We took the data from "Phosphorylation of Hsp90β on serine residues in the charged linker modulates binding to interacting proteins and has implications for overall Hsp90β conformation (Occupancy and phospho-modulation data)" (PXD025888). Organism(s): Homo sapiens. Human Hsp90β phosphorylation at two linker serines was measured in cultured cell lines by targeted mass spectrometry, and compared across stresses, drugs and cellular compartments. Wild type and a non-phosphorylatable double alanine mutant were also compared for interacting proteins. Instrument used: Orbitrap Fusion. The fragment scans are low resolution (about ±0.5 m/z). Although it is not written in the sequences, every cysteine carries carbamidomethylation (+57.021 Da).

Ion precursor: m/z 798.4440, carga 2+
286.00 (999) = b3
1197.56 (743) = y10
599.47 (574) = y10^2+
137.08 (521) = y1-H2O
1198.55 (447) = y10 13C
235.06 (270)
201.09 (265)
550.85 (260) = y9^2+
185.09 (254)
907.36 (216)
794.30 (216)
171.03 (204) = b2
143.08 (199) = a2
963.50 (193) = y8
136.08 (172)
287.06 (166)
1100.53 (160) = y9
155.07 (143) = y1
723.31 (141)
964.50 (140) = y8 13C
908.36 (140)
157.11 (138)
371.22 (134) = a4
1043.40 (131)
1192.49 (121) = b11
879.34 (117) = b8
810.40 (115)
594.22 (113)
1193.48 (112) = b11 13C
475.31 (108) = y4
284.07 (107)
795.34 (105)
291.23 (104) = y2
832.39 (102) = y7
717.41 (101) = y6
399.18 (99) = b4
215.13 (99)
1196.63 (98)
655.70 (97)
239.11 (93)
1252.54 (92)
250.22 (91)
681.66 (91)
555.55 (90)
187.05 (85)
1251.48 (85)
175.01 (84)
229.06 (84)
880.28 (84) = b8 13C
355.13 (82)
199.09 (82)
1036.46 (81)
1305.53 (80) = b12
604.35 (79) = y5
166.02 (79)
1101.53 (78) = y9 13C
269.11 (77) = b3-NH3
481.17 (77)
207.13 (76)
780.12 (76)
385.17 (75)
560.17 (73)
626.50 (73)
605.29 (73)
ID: AVDIPHMDIEALK[Label:13C(6)15N(2)]K[Label:13C(6)15N(2)]
Conf.: confident
Precursor error: +0.7 ppm
Share of listed intensity explained: 57%
Backbone bonds with an ion: 12 of 13
Source protein: Large ribosomal subunit protein uL1 (RPL10A, P62906)
Protein positions: 79-92
Observed mass: 1594.873 Da
Order not shown by the fragments: A1-V2